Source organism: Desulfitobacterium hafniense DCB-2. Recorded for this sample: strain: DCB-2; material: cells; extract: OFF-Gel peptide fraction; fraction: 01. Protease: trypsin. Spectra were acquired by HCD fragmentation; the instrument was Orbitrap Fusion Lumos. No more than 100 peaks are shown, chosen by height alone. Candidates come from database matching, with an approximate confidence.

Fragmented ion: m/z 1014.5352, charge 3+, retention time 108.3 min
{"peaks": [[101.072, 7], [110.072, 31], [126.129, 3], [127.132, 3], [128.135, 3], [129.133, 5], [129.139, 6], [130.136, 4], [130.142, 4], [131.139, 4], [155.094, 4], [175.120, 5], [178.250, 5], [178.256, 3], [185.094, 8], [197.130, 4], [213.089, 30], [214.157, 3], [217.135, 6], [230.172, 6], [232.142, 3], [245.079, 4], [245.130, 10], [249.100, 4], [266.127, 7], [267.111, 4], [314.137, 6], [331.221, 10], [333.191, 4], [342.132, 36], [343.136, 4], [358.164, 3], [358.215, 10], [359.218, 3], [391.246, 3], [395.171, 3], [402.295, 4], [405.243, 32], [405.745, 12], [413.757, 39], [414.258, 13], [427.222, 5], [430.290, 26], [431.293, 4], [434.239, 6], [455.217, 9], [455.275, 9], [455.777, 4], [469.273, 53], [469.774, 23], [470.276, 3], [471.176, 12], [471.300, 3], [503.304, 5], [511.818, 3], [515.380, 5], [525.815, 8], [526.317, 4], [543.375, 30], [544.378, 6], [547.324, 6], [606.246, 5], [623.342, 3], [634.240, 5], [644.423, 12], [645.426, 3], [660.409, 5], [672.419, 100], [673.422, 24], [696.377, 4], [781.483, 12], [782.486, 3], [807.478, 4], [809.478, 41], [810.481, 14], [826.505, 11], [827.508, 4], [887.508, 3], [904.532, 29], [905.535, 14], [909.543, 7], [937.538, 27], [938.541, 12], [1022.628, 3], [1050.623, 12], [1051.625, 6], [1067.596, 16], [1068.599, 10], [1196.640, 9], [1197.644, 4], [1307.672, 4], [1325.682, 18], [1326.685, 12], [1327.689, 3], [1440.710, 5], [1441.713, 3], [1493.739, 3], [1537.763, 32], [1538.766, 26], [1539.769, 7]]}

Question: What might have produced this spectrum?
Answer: [TMT6plex]-TVIEHQLPDELPDEEYPFLLTTGR
Conf.: 99%
Competing matches: none found

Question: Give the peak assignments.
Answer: imm Q 101.072; imm H 110.072; tag reporter 126.129; tag reporter 127.132; tag reporter 128.135; tag reporter 129.133; tag reporter 129.139; tag reporter 130.136; tag reporter 130.142; tag reporter 131.139; y(1) 175.120; int(PD-CO) 185.094; int(PD) 213.089; int(PF-CO) 217.135; intact tag 230.172; y(2) 232.142; int(DE) 245.079; int(PF) 245.130; int(EH-H2O) 249.100; int(HQ) 266.127; int(EH) 267.111; b(1) 331.221; y(3) 333.191; int(PDE) 342.132; int(PDE) M+1 343.136; int(DEL) 358.164; int(PFL) 358.215; int(PFL) M+1 359.218; int(EHQ) 395.171; a(2) 402.295; b(5)++ 405.243; b(5)++ M+1 405.745; b(2) 430.290; b(2) M+1 431.293; y(4) 434.239; int(LPDE) 455.217; b(6)++ 469.273; b(6)++ M+1 469.774; b(6)++ M+2 470.276; int(PDEE) 471.176; int(PFLL) 471.300; a(3) 515.380; b(7)++ 525.815; b(7)++ M+1 526.317; b(3) 543.375; b(3) M+1 544.378; y(5) 547.324; b(9)-NH3++ 623.342; int(PDEEY) 634.240; a(4) 644.423; a(4) M+1 645.426; y(6) 660.409; b(4) 672.419; b(4) M+1 673.422; b(10)++ 696.377; a(5) 781.483; a(5) M+1 782.486; y(7) 807.478; b(5) 809.478; b(5) M+1 810.481; y(8)-NH3 887.508; y(8) 904.532; y(8) M+1 905.535; a(6) 909.543; b(6) 937.538; b(6) M+1 938.541; a(7) 1022.628; b(7) 1050.623; b(7) M+1 1051.625; y(9) 1067.596; y(9) M+1 1068.599; y(10) 1196.640; y(10) M+1 1197.644; y(11)-H2O 1307.672; y(11) 1325.682; y(11) M+1 1326.685; y(11) M+2 1327.689; y(12) 1440.710; y(12) M+1 1441.713; y(13) 1537.763; y(13) M+1 1538.766; y(13) M+2 1539.769

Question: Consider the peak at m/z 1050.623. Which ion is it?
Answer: The ion b(7) accounts for m/z 1050.623: the first 7 residues (TVIEHQL), charge 1+.

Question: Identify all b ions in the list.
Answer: b1, b2, b3, b4, b5, b6, b7 and b10.

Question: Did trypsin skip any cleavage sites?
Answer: None were missed.